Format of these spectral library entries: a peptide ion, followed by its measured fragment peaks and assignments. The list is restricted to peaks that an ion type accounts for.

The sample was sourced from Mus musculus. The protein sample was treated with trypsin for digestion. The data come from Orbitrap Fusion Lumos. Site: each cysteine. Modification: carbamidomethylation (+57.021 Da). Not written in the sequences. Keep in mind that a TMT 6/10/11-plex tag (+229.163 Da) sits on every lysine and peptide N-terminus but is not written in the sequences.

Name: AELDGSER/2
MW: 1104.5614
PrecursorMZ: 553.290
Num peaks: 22
158.0926 20 y1-NH3
175.1192 100 y1
230.1705 41 cleaved tag
273.2129 7 a1
287.1355 6 y2-NH3
301.2079 11 b1
304.1620 15 y2
402.2555 6 a2
430.2041 4 y4-H2O
430.2503 19 b2
431.1890 3 y4-NH3
448.2156 68 y4
543.3348 9 b3
544.2845 4 p-H2O(2+)
563.2433 4 y5
658.3619 34 b4
676.3275 7 y6
715.3831 15 b5
774.4214 6 a6
784.4050 7 b6-H2O
802.4166 11 b6
805.3711 5 y7
Estimated probability: 0.99

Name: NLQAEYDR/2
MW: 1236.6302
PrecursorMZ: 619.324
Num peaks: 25
136.0760 30 immonium Y
157.1086 3 y1-H2O
158.0928 14 y1-NH3
175.1194 100 y1
230.1707 40 cleaved tag
242.1505 4 LQ internal
273.1202 9 y2-NH3
290.1470 4 y2
316.2188 7 a1
344.2139 33 b1
429.3033 12 a2
436.1836 8 y3-NH3
453.2102 17 y3
457.2980 21 b2
557.3618 6 a3
585.3569 28 b3
653.2899 8 y5
656.3944 21 b4
757.4418 10 a5
768.4108 4 b5-NH3
781.3495 4 y6
785.4368 24 b5
894.4338 7 y7
948.5002 3 b6
1063.5182 6 b7
Estimated probability: 0.99

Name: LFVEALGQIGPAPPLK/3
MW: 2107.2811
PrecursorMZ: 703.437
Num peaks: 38
120.0810 10 immonium F
141.1024 8 PA-CO internal
155.0817 12 GP internal
157.1338 4 AL-CO internal
169.0973 7 PA internal
171.1131 5 LG internal
185.1284 4 AL internal
186.0875 9 GQ internal
226.1190 7 GPA internal
230.1705 37 cleaved tag
293.7103 24 y3(2+)
299.1718 3 LGQ internal
315.2598 9 a1
342.2368 56 y4(2+)
343.2549 21 b1
376.2764 46 y1
462.3291 3 a2
489.3607 24 y2
490.3235 28 b2
561.3972 5 a3
586.4134 64 y3
589.3919 25 b3
665.4568 3 y4-H2O
683.4664 100 y4
690.4380 5 a4
718.4350 75 b4
754.5021 5 y5
761.4753 6 a5
771.4590 2 b5-H2O
789.4720 89 b5
851.5561 9 y6
874.5600 5 a6
902.5566 21 b6
908.5769 10 y7
959.5781 18 b7
1059.6415 4 a8
1087.6348 17 b8
1088.6394 18 b8 13C
Estimated probability: 0.99

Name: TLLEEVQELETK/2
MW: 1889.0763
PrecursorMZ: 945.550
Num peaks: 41
215.1394 5 LE-CO internal
227.1758 5 LL internal
228.1346 4 VQ internal
230.1707 100 cleaved tag
243.1345 8 LE internal
258.1092 5 QE internal
259.0933 5 EE internal
303.2238 17 a1
331.2188 48 b1
357.1778 4 EVQ internal
371.1940 3 QEL internal
372.1774 7 LEE internal
376.2766 35 y1
416.3080 17 a2
426.2931 6 b2-H2O
444.3029 50 b2
477.3247 28 y2
529.3925 7 a3
557.3873 35 b3
588.3586 3 y3-H2O
606.3670 18 y3
658.4351 10 a4
686.4306 33 b4
719.4517 16 y4
787.4785 13 a5
797.4666 3 b5-H2O
815.4734 53 b5
830.4821 4 y5-H2O
848.4948 7 y5
886.5463 8 a6
914.5421 21 b6
958.5453 3 y6-H2O
959.5301 4 y6-NH3
976.5538 8 y6
1042.5994 14 b7
1075.6184 5 y7
1171.6404 13 b8
1204.6665 5 y8
1284.7281 4 b9
1333.7141 4 y9
1413.7750 4 b10
Estimated probability: 0.99

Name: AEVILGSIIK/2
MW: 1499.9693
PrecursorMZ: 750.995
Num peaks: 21
230.1706 100 cleaved tag
273.2130 9 a1
301.2079 12 b1
376.2764 40 y1
402.2557 7 a2
430.2505 35 b2
489.3605 13 y2
501.3243 9 a3
529.3192 27 b3
602.4445 3 y3
614.4089 3 a4
642.4033 22 b4
689.4764 4 y4
746.4984 11 y5
755.4869 9 b5
812.5082 7 b6
859.5811 9 y6
881.5287 3 b7-H2O
899.5405 10 b7
972.6660 6 y7
994.6129 4 b8-H2O
Estimated probability: 0.99

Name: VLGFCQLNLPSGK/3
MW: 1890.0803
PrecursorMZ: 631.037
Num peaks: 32
120.0811 22 immonium F
133.0434 21 immonium C(cam)
157.0976 4 PS-CO internal
185.0925 2 PS internal
200.1398 4 LN-CO internal
228.1348 7 LN internal
230.1707 26 cleaved tag
289.0972 9 CQ internal
301.2445 7 a1
309.1954 12 y4(2+)
329.2395 16 b1
376.2767 9 y1
433.2982 24 y2
442.3237 14 b2
499.3455 50 b3
502.3200 2 y3-H2O
520.3306 43 y3
599.3731 4 y4-H2O
617.3834 100 y4
618.4199 15 a4
646.4140 62 b4
730.4678 6 y5
778.4501 11 a5
806.4453 25 b5
827.4845 2 y6-NH3
844.5088 6 y6
906.5087 11 a6
934.5034 35 b6
1019.5929 2 a7
1047.5879 7 b7
1133.6339 2 a8
1161.6305 10 b8
Estimated probability: 0.99